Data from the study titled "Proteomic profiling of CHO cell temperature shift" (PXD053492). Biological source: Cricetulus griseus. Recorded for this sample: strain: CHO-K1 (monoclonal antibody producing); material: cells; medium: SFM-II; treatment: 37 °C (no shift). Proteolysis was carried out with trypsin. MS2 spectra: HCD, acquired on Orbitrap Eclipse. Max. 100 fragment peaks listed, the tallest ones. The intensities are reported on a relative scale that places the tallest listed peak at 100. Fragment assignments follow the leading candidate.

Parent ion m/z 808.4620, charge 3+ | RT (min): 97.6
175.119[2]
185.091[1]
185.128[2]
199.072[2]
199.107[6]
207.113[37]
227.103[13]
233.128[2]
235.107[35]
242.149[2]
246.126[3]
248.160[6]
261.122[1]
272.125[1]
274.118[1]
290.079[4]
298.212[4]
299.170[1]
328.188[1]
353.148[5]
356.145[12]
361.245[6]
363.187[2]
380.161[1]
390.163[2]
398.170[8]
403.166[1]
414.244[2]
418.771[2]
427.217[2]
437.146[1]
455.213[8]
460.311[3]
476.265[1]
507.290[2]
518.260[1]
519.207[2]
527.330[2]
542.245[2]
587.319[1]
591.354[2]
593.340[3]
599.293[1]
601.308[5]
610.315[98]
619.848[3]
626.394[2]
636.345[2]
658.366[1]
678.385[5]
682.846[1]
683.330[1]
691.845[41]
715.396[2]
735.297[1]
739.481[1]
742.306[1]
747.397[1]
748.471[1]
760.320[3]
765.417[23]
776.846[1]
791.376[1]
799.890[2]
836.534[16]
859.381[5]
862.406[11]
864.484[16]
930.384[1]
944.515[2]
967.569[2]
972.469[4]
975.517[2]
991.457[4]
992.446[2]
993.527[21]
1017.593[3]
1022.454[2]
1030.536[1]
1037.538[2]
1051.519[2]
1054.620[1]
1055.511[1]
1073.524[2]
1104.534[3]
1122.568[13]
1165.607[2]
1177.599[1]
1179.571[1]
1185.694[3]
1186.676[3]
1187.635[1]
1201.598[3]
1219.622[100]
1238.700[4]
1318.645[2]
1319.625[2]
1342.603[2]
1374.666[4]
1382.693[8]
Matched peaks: y(1) +R at 175.119; y(4) +PAA at 414.244; y(5) +L at 527.330; y(6) +V at 626.394; y(7) +L at 739.481; y(8) +P at 836.534; y(8) 2+ at 418.771; y(9) +M at 967.569; y(10) +S at 1054.620; y(12) +PS at 1238.700; y(12) 2+ at 619.848; b(8) at 748.471; b(11) +PTA at 1017.593; b(13) +PA at 1185.694
Possible identities:
1. LKPPGVGVPTAPAPSSMPLVLPAAR - 90%
Formula: C111H187N29O29S
Precursor mass error: -5.3 ppm
Share of listed intensity explained: 7%
Precursor neutral mass: 2422.364 Da
Likely co-fragmented peptide: SFYPEEVSSMVLTK (2+, m/z 808.90): b(2) at 235.107; y(2) at 248.160; y(3) at 361.245; b(3) at 398.170; y(4) at 460.311; y(5) at 591.354; y(6) at 678.385; y(7) at 765.417; y(8) at 864.484; y(9) at 993.527; y(10) at 1122.568; y(11) at 1219.622; y(12) at 1382.693